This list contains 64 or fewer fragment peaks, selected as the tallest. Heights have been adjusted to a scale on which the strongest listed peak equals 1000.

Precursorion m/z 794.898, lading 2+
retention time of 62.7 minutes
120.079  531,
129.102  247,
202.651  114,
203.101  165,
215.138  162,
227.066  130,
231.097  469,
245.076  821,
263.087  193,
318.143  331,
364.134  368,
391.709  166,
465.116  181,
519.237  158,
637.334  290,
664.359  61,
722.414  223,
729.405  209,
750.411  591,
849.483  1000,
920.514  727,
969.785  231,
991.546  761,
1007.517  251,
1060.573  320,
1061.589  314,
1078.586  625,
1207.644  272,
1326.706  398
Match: LEGLSHLVAASFTED
Confidence: 99%
PTMs: none; Chemical formula: C70H109N17O25; Share of listed intensity explained: 77%; Backbone bonds with an ion: 8 of 14; Protein match: Nucleoporin NDC1 (NDC1, Q9BTX1); Species: Homo sapiens; Observed mass: 1587.781 Da; Order taken from the database: L1-H6, E14-D15
Interpreted peaks: y2+ at 263.09; y3+ at 364.13; b6+ at 637.33; b7+ at 750.41; b8+ at 849.48; b9+ at 920.51; b10+ at 991.55; b11+ at 1078.59; b13+ at 1326.71; y2-H2O+ at 245.08; b11-H2O+ at 1060.57; b12-H2O+ at 1207.64; a2+ at 215.14; a7+ at 722.41; TE-CO internal at 203.10; TE internal at 231.10; imm(F) at 120.08

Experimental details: The analysed material came from Homo sapiens. Undigested sample; no protease applied. Measurements were performed with Q Exactive as the instrument.